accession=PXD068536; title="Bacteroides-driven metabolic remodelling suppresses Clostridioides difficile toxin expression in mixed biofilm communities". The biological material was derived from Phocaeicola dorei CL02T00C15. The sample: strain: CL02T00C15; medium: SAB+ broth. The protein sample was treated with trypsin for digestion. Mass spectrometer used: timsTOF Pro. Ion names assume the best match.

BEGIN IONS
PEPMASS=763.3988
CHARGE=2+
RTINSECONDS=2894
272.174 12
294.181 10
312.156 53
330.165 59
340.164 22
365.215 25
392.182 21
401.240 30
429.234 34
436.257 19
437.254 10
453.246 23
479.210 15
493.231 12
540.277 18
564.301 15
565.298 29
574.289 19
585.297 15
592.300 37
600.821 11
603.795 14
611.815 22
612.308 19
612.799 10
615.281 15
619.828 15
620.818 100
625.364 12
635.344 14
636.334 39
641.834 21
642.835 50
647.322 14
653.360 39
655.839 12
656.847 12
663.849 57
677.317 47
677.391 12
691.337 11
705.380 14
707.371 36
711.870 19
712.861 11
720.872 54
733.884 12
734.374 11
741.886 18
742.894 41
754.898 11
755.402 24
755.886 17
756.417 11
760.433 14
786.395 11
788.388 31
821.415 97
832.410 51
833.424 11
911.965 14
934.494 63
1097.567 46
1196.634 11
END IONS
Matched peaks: 294.181: y2 | 365.215: y3 | 436.257: y4 | 565.298: y5 | 636.334: y6 | 707.371: y7 | 821.415: y8 | 934.494: y9 | 1097.567: y10 | 1196.634: y11 | 330.165: b3 | 429.234: b4 | 592.300: b5 | 705.380: b6 | 540.277: y10-H2O 2+ | 312.156: b3-H2O | 574.289: b5-H2O | 401.240: a4 | 564.301: a5 | 392.182: internal EVY | 479.210: internal SEVY
Plausible peptides:
1) LSEVYLNAAEAAFK: confident
Modified residues: none
Molecular formula: C70H108N16O22
Error: +0.4 ppm
Matched intensity: 42%
Neutral mass: 1524.783 Da
Stretches of unproven order: L1-E3, F13-K14